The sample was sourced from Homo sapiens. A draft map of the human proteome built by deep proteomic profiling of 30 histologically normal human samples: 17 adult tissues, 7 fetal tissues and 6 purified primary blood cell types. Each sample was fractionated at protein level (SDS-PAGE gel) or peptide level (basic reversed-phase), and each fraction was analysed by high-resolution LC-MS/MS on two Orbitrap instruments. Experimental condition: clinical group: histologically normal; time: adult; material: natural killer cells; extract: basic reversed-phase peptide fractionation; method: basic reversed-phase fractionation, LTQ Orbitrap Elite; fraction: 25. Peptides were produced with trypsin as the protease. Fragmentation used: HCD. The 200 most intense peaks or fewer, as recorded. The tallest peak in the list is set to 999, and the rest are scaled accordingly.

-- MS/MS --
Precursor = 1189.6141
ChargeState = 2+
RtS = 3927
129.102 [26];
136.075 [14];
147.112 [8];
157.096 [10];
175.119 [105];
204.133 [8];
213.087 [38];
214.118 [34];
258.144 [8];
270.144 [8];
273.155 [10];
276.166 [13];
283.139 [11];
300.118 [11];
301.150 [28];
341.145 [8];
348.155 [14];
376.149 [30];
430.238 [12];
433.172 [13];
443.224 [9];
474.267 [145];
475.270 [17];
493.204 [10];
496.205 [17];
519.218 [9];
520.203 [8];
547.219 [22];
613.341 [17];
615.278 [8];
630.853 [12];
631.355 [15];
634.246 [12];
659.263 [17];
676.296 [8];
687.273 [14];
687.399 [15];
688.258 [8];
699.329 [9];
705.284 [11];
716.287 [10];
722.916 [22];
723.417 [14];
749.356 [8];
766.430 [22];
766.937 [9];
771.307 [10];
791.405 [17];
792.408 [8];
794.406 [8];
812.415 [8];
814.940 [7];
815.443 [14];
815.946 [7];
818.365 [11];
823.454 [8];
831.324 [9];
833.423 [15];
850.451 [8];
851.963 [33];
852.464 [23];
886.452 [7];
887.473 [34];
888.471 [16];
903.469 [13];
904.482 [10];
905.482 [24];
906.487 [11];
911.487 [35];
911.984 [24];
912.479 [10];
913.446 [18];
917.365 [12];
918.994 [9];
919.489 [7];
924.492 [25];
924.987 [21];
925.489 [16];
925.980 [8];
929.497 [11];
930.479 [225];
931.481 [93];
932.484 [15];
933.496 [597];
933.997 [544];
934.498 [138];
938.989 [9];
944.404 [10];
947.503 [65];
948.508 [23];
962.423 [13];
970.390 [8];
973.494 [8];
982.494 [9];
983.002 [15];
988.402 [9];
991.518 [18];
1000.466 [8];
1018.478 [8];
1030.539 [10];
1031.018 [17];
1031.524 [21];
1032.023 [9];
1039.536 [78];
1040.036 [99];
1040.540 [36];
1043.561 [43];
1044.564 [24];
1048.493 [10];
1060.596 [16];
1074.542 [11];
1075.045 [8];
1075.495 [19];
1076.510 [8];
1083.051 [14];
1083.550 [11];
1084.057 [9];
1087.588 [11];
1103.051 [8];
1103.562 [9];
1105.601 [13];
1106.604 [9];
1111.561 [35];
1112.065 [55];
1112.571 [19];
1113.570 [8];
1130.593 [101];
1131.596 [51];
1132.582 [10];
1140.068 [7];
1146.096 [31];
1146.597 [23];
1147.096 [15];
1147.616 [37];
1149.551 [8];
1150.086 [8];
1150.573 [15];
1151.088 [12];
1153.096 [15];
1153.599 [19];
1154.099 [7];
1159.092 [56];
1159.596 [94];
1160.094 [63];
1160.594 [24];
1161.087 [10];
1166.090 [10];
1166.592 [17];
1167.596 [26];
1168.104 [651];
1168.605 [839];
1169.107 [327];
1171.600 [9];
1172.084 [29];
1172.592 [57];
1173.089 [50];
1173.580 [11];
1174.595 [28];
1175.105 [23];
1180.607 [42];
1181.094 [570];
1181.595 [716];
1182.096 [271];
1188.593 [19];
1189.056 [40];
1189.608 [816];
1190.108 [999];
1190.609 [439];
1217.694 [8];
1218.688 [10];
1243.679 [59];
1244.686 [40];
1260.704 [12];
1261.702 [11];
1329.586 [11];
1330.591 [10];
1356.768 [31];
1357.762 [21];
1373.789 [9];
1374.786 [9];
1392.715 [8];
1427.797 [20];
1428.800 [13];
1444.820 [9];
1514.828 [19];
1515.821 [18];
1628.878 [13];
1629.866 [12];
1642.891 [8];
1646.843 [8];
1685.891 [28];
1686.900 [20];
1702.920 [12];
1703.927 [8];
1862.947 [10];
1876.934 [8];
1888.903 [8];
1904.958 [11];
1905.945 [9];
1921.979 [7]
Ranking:
1) [Carbamyl]-LGSPDYGNSALLSLPGYRPTTR - 0.99
Monoisotopic mass: 2377.2026 Da
Precursor error: +4.6 ppm
Share of listed intensity explained: 69%
Bond coverage: 17 of 21
Protein match: Nuclear mitotic apparatus protein 1 (NUMA1, Q14980)
Protein positions: 1860-1881
Taxon: Homo sapiens
Measured neutral mass: 2377.214 Da
Matched peaks: 1190.108 precursor(2+) iso1; 1189.608 precursor(2+); 1181.595 precursor-NH3(2+) iso1; 933.496 y17(2+); 1181.094 precursor-NH3(2+); 933.997 y17(2+) iso1; 1190.609 precursor(2+) iso2; 1182.096 precursor-NH3(2+) iso2; 930.479 y8-NH3; 474.267 y4; 934.498 y17(2+) iso2; 175.119 y1; 1130.593 y10-NH3; 1040.036 y19(2+) iso1; 931.481 y8-NH3 iso1; 1039.536 y19(2+); 947.503 y8; 1243.679 y11-NH3; 1112.065 y21(2+) iso1; 1131.596 y10-NH3 iso1; 1043.561 y9-NH3; 1180.607 precursor-H2O(2+); 1244.686 y11-NH3 iso1; 213.087 internal PD; 1147.616 y10; 1040.540 y19(2+) iso2; 1111.561 y21(2+); 214.118 b2; 851.963 y16(2+); 1356.768 y12-NH3; 376.149 internal PDY; 1685.891 y16-NH3; 301.150 b3; 129.102 a1; 924.492 y17-H2O(2+); 1044.564 y9-NH3 iso1; 948.508 y8 iso1; 852.464 y16(2+) iso1; 722.916 y13(2+); 766.430 y14(2+); 924.987 y17-H2O(2+) iso1; 1031.524 y19-NH3(2+) iso1; 1357.762 y12-NH3 iso1; 1427.797 y13-NH3; 1686.900 y16-NH3 iso1; 1514.828 y14-NH3; 1112.571 y21(2+) iso2; 1515.821 y14-NH3 iso1; 475.270 y4 iso1; 1031.018 y19-NH3(2+); 613.341 y5-NH3; 925.489 y17-H2O(2+) iso2; 1060.596 y9; 932.484 y8-NH3 iso2; 687.399 y12(2+); 833.423 y7-NH3; 983.002 y18-NH3(2+) iso1; 631.355 y11(2+) iso1; 1083.051 y20(2+); 815.443 y15-NH3(2+) iso1; 136.075 imm Y; 723.417 y13(2+) iso1; 1628.878 y15-NH3; 433.172 internal PDYG; 1428.800 y13-NH3 iso1; 276.166 y2; 917.365 b9-NH3; 1702.920 y16; 630.853 y11(2+); 1260.704 y11; 634.246 internal PDYGNS; 929.497 y8-H2O; 1083.550 y20(2+) iso1; 1904.958 b18; 1261.702 y11 iso1; 283.139 b3-H2O; 300.118 internal SPD; 1074.542 y20-NH3(2+); 157.096 b1; 273.155 a3; 1030.539 y19-H2O(2+); 1373.789 y12; 1444.820 y13; 1905.945 b18 iso1; 982.494 y18-NH3(2+); 1374.786 y12 iso1; 766.937 y14(2+) iso1; 988.402 b10-NH3; 1032.023 y19-NH3(2+) iso2; 1103.562 y21-NH3(2+) iso1; 1084.057 y20(2+) iso2; 1103.051 y21-NH3(2+); 676.296 b6; 850.451 y7; 1703.927 y16 iso1; 1075.045 y20-NH3(2+) iso1; 823.454 y15(2+); 815.946 y15-NH3(2+) iso2; 814.940 y15-NH3(2+)